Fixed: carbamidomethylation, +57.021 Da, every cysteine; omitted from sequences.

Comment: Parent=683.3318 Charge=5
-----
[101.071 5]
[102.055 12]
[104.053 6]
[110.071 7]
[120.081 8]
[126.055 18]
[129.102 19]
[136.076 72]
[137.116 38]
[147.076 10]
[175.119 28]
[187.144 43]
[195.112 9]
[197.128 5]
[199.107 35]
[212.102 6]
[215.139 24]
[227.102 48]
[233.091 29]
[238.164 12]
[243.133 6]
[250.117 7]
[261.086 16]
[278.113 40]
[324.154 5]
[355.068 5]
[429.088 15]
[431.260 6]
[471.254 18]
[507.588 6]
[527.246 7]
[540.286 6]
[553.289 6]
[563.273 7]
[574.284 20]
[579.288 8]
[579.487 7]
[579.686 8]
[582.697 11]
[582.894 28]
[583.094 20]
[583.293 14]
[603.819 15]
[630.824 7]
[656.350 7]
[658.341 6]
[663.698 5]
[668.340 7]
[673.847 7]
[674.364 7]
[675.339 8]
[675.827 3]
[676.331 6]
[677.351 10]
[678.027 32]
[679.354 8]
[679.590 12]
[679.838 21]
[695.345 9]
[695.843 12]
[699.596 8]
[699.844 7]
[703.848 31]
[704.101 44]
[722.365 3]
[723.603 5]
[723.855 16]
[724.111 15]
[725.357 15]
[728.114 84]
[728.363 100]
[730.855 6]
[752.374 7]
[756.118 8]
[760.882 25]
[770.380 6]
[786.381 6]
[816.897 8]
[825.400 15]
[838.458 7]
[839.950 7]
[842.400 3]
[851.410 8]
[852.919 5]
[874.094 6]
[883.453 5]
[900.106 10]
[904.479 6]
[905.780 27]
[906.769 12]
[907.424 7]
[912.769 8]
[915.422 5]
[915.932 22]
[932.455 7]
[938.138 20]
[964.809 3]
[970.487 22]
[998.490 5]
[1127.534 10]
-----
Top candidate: YNPEPPPPRTHYSNIEANESEEVRQFRR
Chance of being right: 90%
Modified residues: none
Chemical formula: C148H222N46O48
Calculated mass: 3411.6345 Da
Matched intensity: 23%
Protein match: Calpain small subunit 1 (CAPNS1, P04632)
Species: Homo sapiens
Order taken from the database: Y1-N2, P3-E4, P7-I15, A17-N18, S20-E22, V23-R27
Peaks accounted for: 101.071 (imm. Q), 102.055 (imm. E), 110.071 (imm. H), 120.081 (imm. F), 136.076 (imm. Y), 175.119 (y1), 250.117 (a2), 261.086 (b2-NH3), 278.113 (b2), 324.154 (internal-PEP), 431.260 (y6^2), 507.588 (y12^3), 603.819 (y9^2), 668.340 (y10^2), 752.374 (y12-NH3^2), 760.882 (y12^2), 825.400 (y13^2), 905.780 (y22^3), 938.138 (y23^3), 970.487 (y24^3)

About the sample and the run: Organism(s): Homo sapiens. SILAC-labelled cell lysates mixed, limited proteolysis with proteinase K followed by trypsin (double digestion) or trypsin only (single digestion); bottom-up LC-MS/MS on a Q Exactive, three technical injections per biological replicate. The data were collected using HCD fragmentation.